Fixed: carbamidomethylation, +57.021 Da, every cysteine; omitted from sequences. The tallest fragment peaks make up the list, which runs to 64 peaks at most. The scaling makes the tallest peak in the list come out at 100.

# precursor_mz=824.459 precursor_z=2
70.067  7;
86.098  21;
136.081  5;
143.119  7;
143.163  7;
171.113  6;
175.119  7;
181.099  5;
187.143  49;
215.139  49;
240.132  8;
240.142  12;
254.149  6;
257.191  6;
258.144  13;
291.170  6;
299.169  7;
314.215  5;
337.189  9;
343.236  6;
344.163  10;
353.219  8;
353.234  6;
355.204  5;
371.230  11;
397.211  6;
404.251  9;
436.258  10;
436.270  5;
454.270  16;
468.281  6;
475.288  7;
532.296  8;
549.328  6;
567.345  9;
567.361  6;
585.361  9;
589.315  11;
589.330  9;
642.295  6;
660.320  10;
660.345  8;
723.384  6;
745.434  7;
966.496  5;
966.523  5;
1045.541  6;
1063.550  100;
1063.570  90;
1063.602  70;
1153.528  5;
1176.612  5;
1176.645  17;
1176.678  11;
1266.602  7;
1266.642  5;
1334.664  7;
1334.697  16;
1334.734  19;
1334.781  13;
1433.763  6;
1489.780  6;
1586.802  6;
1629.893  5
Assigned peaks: imm. P (70.067); imm. L/I (86.098); a2 (187.143); b2 (215.139); int. VGT (258.144); y3 (291.170); int. LNA (299.169); a4 (343.236); b4-H2O (353.219); b4 (371.230); y4 (404.251); b5-H2O (454.270); y5 (475.288); y10++ (532.296); b6-H2O (567.345); b6 (585.361); y6 (589.330); y9 (966.523); y10 (1063.570); y11 (1176.678); y13 (1334.734)
Ranked matches:
- TLVGTLPTYLNALSGK [0.90]
PTMs: none
Elemental formula: C75H126N18O23
Monoisotopic mass: 1646.9243 Da
Backbone bonds with an ion: 10 of 15
Source protein: Protein translocase subunit SecA (secA, A0A423UU41)
Neutral mass: 1646.903 Da
Order not fixed by the main ion series: T1-L2, T8-L10, S14-K16

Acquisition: Organism(s): Streptomyces globisporus. Sample details: material: mycelium; setting: rhizosphere isolate of wild medicinal plants; medium: ISP-4 broth; time: 3 days growth; extract: intracellular proteins, tryptic digest. Proteins were subjected to digestion with trypsin. What were the spectra measured on? TripleTOF 5600.